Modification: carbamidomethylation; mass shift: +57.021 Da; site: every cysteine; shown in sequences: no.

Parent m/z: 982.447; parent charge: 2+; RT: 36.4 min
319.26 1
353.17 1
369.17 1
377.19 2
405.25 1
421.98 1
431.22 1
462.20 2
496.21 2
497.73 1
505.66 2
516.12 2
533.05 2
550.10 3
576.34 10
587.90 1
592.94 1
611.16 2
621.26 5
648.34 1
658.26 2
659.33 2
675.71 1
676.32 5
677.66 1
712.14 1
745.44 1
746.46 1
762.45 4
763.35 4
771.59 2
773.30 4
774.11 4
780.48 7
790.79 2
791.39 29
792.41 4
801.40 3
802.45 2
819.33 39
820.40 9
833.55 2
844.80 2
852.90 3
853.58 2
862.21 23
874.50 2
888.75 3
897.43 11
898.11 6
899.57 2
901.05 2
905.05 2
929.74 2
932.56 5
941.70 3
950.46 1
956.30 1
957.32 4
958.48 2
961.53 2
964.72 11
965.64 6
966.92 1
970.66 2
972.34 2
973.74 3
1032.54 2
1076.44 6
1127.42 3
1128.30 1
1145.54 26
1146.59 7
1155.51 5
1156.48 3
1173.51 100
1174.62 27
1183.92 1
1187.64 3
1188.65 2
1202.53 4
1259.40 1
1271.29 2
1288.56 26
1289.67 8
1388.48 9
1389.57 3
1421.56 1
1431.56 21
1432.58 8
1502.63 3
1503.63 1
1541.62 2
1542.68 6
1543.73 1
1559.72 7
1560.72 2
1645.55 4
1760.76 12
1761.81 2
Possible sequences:
1. GIAYQE[Methyl]DPSGLGGENE[Methyl]DGK	very likely
PTMs: methylation on E6 and methylation on E16 | Elemental formula: C82H126N22O34 | Explained intensity: 76% | Cleavages seen: 13 of 18 | Residues the ladder does not order: G1-I2, S9-G10, G13-E14, E16-D17, G18-K19
Matched peaks:
462.20 → y_4
516.12 → b_5-NH3
576.34 → y_5
676.32 → b_6
762.45 → y_7
773.30 → b_7-H2O
780.48 → y_15^2
791.39 → b_7
792.41 → b_7+i
801.40 → y_8-H2O
802.45 → y_8-H2O+i
819.33 → y_8
820.40 → y_8+i
862.21 → y_16^2
897.43 → y_17^2
932.56 → y_9
972.34 → y_10-NH3
1076.44 → y_11
1145.54 → b_11
1146.59 → b_11+i
1155.51 → y_12-H2O
1173.51 → y_12
1174.62 → y_12+i
1202.53 → b_12
1288.56 → y_13
1289.67 → y_13+i
1388.48 → b_14
1389.57 → b_14+i
1431.56 → y_14
1432.58 → y_14+i
1502.63 → b_15
1503.63 → b_15+i
1541.62 → y_15-H2O
1542.68 → y_15-NH3
1543.73 → y_15-NH3+i
1559.72 → y_15
1560.72 → y_15+i
1760.76 → b_17
1761.81 → b_17+i

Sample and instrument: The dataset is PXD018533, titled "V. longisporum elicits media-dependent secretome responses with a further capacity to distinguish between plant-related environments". Biological source: Verticillium longisporum. The sample: strain: Vl43; material: culture supernatant (exoproteome); medium: simulated xylem medium; time: 4 days in test medium after 4 days pre-culture. Digested with trypsin. How were the spectra acquired? On LTQ Orbitrap Velos, using CID. MS2 resolution: low (0.5 m/z tolerance).